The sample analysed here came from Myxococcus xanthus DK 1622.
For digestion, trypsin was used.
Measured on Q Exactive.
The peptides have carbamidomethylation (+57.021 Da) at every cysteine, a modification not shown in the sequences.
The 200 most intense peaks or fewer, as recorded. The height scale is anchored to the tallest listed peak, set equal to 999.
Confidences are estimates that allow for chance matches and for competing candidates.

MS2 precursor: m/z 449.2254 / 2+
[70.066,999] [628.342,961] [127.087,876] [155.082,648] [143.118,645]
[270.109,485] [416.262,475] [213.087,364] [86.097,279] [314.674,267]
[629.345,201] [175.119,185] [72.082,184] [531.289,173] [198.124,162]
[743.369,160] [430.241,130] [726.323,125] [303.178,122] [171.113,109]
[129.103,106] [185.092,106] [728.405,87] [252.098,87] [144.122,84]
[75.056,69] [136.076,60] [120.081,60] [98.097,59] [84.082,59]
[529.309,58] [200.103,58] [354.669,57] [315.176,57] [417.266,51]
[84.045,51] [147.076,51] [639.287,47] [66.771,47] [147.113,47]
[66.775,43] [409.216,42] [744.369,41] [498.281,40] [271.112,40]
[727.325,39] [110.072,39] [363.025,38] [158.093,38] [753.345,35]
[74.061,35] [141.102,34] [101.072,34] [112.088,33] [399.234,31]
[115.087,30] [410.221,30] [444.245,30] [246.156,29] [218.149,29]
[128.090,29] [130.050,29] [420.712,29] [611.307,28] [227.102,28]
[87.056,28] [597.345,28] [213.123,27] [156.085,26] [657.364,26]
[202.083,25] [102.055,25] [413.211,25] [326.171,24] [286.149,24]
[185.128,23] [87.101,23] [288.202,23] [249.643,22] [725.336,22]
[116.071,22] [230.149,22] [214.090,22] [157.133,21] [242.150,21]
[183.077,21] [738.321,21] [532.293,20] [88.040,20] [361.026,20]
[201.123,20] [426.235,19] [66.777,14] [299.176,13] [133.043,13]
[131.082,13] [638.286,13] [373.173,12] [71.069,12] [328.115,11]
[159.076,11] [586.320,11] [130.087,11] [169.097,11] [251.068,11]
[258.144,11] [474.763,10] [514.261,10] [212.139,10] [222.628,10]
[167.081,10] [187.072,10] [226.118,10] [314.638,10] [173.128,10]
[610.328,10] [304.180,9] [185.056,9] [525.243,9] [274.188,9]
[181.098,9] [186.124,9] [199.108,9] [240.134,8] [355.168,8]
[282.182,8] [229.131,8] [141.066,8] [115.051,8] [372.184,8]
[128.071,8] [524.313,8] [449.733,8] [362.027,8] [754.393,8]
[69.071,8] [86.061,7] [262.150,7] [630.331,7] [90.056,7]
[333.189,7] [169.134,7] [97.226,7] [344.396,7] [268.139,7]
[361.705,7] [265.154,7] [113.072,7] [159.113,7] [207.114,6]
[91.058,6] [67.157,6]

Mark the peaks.
- y1 +R, 175.12
- y2 +A, 246.16
- y3 +G, 303.18
- y4 +L, 416.26
- y5 +D, 531.29
- y6 +P, 628.34
- y6(2+), 314.67
- y7 +D, 743.37
- y7(2+), 372.18
- y8(2+) +P, 420.71
- b2 +GP, 155.08
- b3 +D, 270.11
- y1-NH3, 158.09
- y2-NH3, 229.13
- y3-NH3, 286.15
- y4-NH3, 399.23
- y5-NH3, 514.26
- y6-H2O, 610.33
- b3-H2O, 252.10
- a2, 127.09
- int. LG-CO, 143.12
- int. LG, 171.11
- int. PD-CO, 185.09
- int. PD, 213.09
- int. LGA, 242.15
- int. PDL, 326.17
- int. DPD, 328.12
- imm(P), 70.07
- imm(L/I), 86.10
- imm(D), 88.04
- imm(R-NH3), 112.09
- imm(P)+i, 71.07
- imm(L/I)+i, 87.10
- a2+i, 128.09
- int. LG-CO+i, 144.12
- b2+i, 156.09
- int. PD+i, 214.09
- b3+i, 271.11
- y3+i, 304.18
- y6(2+)+i, 315.18
- y4+i, 417.27
- y5+i, 532.29
- y6+i, 629.35
- y7+i, 744.37

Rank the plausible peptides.
1. GPDPDLGAR - firm

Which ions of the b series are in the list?
b2 and b3.

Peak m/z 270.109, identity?
Peak at m/z 270.109, assigned b3: the first 3 residues (GPD), charge 1+.